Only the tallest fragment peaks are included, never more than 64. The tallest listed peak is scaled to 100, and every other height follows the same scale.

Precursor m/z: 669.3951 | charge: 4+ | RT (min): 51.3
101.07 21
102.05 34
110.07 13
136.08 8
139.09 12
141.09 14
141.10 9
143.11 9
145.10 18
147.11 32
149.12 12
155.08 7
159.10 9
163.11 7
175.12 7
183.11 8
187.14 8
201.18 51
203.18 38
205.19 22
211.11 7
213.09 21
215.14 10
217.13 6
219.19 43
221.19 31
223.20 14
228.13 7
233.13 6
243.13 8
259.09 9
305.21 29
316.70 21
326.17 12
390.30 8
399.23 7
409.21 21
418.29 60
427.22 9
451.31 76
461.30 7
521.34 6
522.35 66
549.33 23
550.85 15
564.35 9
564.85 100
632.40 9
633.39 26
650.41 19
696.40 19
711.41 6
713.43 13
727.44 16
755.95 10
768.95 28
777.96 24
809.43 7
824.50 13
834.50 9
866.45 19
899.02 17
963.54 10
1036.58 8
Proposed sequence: (+304.21)-LMFK(+304.21)PDLTLEEVQAK(+304.21)
Est. probability: 0.99
Next best: n/a
Modified residues: an iTRAQ 8-plex tag on the N-terminus, an iTRAQ 8-plex tag on K4 and an iTRAQ 8-plex tag on K15
Calculated mass: 2673.5543 Da
Error: -1.1 ppm
Matched intensity: 54%
Bonds covered: 12 of 14
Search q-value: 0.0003
Precursor neutral mass: 2673.551 Da
Identified fragments: 101.07 -> Q immonium, 102.05 -> E immonium, 213.09 -> internal PD, 228.13 -> internal VQ, 243.13 -> internal LE, 259.09 -> internal EE, 305.21 -> whole tag, 326.17 -> internal PDL, 390.30 -> a1, 418.29 -> b1, 451.31 -> y1, 521.34 -> a2, 522.35 -> y2, 549.33 -> b2, 564.85 -> b4(2+), 632.40 -> y3-H2O, 633.39 -> y3-NH3, 650.41 -> y3, 696.40 -> b3, 711.41 -> internal MFK(+304.21), 727.44 -> b7(2+), 768.95 -> b8-H2O(2+), 777.96 -> b8(2+), 834.50 -> b9(2+), 899.02 -> b10(2+), 963.54 -> b11(2+)

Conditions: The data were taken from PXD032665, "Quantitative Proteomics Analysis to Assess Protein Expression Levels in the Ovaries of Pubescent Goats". Species of origin: Capra hircus. Conditions of this sample: strain: Anhui white goat; material: ovary; itraq mix: prepubertal and pubertal ovaries. Protease used: trypsin. Run on Q Exactive HF.